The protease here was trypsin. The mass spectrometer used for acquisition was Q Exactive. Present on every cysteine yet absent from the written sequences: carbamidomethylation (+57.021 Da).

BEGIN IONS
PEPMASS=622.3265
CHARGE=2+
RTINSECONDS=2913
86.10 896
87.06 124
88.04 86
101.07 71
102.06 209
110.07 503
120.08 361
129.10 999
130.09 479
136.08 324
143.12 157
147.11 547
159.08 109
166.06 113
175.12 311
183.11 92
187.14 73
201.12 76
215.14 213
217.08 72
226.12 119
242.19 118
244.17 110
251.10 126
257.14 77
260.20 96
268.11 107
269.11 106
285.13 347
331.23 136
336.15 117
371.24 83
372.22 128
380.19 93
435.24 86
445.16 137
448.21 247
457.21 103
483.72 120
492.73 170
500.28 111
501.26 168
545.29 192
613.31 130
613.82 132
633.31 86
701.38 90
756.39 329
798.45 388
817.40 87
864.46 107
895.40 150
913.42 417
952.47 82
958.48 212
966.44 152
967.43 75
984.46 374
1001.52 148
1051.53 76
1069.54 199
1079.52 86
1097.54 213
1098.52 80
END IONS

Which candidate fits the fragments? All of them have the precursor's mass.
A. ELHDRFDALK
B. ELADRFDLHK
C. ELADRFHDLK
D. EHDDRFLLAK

Answer: A

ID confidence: high, 98%
Fragment annotation: 86.10: immonium L/I, 88.04: immonium D, 102.06: a1, 110.07: immonium H, 120.08: immonium F, 129.10: y1-18, 130.09: y1-17, 147.11: y1, 215.14: a2, 242.19: y2-18, 260.20: y2, 331.23: y3, 380.19: b3, 448.21: b7-18(2+), 457.21: b7(2+), 483.72: b8-18(2+), 492.73: b8(2+), 501.26: y8(2+), 633.31: b5-18, 864.46: y7, 895.40: b7-18, 913.42: b7, 966.44: b8-18, 967.43: b8-17, 984.46: b8, 1001.52: y8, 1069.54: a9, 1079.52: b9-18, 1097.54: b9